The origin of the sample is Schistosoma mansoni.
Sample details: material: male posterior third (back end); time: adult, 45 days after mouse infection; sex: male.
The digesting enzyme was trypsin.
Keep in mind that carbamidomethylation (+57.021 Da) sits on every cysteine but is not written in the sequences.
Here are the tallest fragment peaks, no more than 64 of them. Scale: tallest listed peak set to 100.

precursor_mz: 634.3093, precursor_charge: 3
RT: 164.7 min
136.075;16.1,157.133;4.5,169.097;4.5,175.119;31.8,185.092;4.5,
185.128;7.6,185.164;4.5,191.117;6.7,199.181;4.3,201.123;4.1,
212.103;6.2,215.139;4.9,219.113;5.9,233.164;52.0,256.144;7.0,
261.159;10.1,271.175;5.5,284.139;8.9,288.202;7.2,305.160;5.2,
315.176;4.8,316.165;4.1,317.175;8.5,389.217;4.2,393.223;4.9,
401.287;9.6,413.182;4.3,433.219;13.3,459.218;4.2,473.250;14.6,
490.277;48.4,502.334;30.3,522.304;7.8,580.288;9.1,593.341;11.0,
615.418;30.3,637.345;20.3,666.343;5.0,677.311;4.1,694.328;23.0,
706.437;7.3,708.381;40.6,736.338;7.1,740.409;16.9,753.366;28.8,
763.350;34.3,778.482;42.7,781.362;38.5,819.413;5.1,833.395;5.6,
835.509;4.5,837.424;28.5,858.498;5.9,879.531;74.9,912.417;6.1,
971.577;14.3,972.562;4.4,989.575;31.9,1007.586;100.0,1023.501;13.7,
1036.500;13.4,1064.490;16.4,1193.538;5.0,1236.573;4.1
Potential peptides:
1. RFEFNSPWEAFPAFR [very strong, 99%]
Molecular formula: C92H121N23O22
Precursor mass error: +0.2 ppm
Intensity explained: 40%
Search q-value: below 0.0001
Precursor neutral mass: 1899.906 Da
Order not fixed by the main ion series: R1-E3, A13-F14
Identified fragments:
175.119 y_1
393.223 y_3
490.277 y_4
637.345 y_5
708.381 y_6
837.424 y_7
1023.501 y_8
433.219 b_3
580.288 b_4
694.328 b_5
781.362 b_6
1064.490 b_8
1193.538 b_9
305.160 y_2-NH3
473.250 y_4-NH3
819.413 y_7-H2O
763.350 b_6-H2O
753.366 a_6
1036.500 a_8
316.165 AFP internal
413.182 PWE internal
Likely co-fragmented peptide: FIQTYLTLLR [z=2] - b_2 261.159, y_2 288.202, b_3 389.217, y_3 401.287, y_4 502.334, y_5 615.418, y_6 778.482, y_7 879.531, y_8 1007.586